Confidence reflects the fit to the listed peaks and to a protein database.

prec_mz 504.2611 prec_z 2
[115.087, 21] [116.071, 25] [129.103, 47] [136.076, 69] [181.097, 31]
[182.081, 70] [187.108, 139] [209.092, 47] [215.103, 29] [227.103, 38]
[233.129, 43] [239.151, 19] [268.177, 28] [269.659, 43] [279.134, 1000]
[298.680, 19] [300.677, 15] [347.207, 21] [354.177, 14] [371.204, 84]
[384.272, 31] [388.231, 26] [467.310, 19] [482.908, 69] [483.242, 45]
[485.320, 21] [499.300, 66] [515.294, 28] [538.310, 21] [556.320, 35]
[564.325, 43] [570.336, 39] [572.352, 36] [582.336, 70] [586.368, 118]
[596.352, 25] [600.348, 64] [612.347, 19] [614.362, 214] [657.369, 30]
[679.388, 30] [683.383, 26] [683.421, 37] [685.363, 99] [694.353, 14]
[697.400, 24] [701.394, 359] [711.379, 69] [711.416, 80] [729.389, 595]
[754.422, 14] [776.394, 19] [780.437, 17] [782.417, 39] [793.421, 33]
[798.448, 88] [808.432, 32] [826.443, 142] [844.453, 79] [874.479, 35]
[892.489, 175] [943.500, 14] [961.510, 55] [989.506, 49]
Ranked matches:
1. DVRKTEPY | 0.99
Modifications: none; Elemental formula: C44H70N12O15; Calculated mass: 1006.5084 Da; Mass error: -0.7 ppm; Intensity explained: 68%; Bond coverage: 7 of 7; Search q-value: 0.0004; Order taken from the database: none
Annotation: {"y2": 279.134, "b6": 729.389, "a6": 701.394, "y7": 892.489, "b7": 826.443, "a2": 187.108, "a7": 798.448, "b3": 371.204, "y1": 182.081, "b5-18": 582.336, "immonium Y": 136.076, "b6-18": 711.379, "b4": 499.300, "b5": 600.348, "int(EP-18)": 209.092, "int(EP)": 227.103, "a5": 572.352, "y7-18": 874.479, "y6": 793.421, "b7-18": 808.432, "int(VRK)": 384.272, "b2": 215.103, "int(RKTE)": 515.294, "int(VRKT)": 485.320, "y6-17": 776.394, "b5^2": 300.677, "b3-17": 354.177}

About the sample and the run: Source species: Caenorhabditis elegans. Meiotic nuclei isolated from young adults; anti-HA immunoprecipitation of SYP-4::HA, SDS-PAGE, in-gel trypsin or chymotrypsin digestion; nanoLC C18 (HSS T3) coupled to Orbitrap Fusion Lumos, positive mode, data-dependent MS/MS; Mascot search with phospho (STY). Proteins were subjected to digestion with chymotrypsin.